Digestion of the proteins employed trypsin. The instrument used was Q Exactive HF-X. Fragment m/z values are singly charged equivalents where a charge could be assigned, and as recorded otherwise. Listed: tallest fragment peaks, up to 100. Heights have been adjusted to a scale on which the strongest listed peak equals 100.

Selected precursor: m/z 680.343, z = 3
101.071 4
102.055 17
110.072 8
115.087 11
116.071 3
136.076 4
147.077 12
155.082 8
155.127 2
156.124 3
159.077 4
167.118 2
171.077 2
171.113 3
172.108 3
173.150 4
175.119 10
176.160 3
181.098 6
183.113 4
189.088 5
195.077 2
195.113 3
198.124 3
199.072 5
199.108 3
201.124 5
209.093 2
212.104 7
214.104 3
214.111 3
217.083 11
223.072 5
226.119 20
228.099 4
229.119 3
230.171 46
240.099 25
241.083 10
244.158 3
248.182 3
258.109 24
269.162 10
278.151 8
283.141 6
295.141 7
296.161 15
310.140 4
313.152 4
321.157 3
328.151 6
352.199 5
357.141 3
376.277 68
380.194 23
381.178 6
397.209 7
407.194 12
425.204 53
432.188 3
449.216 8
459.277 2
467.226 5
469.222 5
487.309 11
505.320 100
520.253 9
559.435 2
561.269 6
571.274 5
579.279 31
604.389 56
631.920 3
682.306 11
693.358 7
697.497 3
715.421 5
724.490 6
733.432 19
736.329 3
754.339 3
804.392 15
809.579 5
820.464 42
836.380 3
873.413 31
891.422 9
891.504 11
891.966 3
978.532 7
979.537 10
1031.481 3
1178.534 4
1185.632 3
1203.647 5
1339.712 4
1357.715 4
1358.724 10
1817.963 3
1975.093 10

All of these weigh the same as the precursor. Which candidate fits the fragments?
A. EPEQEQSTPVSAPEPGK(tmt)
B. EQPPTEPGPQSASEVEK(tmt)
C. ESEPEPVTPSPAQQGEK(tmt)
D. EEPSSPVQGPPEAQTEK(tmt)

EQPPTEPGPQSASEVEK(tmt), choice B.

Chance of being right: 0.99
Peak annotations:
m/z 376.277: y1
m/z 505.320: y2
m/z 604.389: y3
m/z 733.432: y4
m/z 820.464: y5
m/z 891.504: y6
m/z 978.532: y7
m/z 1203.647: y9
m/z 1357.715: y11
m/z 258.109: b2
m/z 682.306: b6
m/z 836.380: b8
m/z 487.309: y2-H2O
m/z 244.158: y2-H2O²⁺
m/z 715.421: y4-H2O
m/z 1185.632: y9-H2O
m/z 1339.712: y11-H2O
m/z 240.099: b2-H2O
m/z 241.083: b2-NH3
m/z 102.055: a1
m/z 155.082: internal PG
m/z 159.077: internal SA
m/z 167.118: internal PP-CO
m/z 171.113: internal PT-CO
m/z 181.098: internal PT-H2O
m/z 189.088: internal SE-CO
m/z 195.113: internal PP
m/z 198.124: internal QP-CO
m/z 199.072: internal SE-H2O
m/z 199.108: internal PT
m/z 201.124: internal EV-CO
m/z 217.083: internal SE
m/z 226.119: internal QP
m/z 229.119: internal EV
m/z 278.151: internal PPT-H2O
m/z 283.141: internal GPQ
m/z 295.141: internal PQS-H2O
m/z 296.161: internal PPT
m/z 310.140: internal PTE-H2O
m/z 313.152: internal PQS
m/z 328.151: internal PTE
m/z 380.194: internal PGPQ
m/z 381.178: internal EPGP
m/z 425.204: internal PPTE
m/z 467.226: internal PGPQS
m/z 579.279: internal PPTEPG
m/z 101.071: Q immonium
m/z 230.171: tag ion